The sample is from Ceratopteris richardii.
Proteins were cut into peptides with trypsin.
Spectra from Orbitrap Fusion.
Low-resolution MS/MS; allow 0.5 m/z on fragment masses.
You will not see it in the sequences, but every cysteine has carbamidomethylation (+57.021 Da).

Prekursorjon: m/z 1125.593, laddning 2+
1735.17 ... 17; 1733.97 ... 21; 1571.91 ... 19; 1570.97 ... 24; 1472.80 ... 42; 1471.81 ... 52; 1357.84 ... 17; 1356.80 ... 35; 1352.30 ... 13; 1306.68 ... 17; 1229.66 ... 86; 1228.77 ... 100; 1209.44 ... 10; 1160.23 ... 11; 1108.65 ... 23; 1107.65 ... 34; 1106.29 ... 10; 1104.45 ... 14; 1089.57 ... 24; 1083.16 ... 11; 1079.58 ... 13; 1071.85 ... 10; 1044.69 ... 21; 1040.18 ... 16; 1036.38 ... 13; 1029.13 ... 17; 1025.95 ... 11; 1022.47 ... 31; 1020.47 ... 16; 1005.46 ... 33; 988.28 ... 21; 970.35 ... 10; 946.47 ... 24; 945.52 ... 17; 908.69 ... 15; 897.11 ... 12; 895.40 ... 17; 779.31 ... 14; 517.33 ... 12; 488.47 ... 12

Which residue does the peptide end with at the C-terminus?
Arginine, symbol R.

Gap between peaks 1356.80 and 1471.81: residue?
Between the peaks lies a gap of 115.01, matching aspartate (D), for which the residue mass is 115.03.

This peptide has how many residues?
19 residues in total.

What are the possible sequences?
FQQIYVDQPSVQDTISILR
Chance of being right: 0.99

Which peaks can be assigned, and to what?
y4 = 488.47; b4 = 517.33; b6 = 779.31; y8 = 945.52; y17^2 = 988.28; b8-17 = 1005.46; b8 = 1022.47; y9 = 1044.69; y11 = 1228.77; y11 M+1 = 1229.66; y12 = 1356.80; y12 M+1 = 1357.84; y13 = 1471.81; y13 M+1 = 1472.80; y14 = 1570.97; y14 M+1 = 1571.91; y15 = 1733.97; y15 M+1 = 1735.17

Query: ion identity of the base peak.
The peak at m/z 1228.77 belongs to y11, i.e. the last 11 residues (PSVQDTISILR), charge 1+.

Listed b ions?
b4, b6 and b8.

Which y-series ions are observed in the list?
y4, y8, y9, y11, y12, y13, y14, y15 and y17.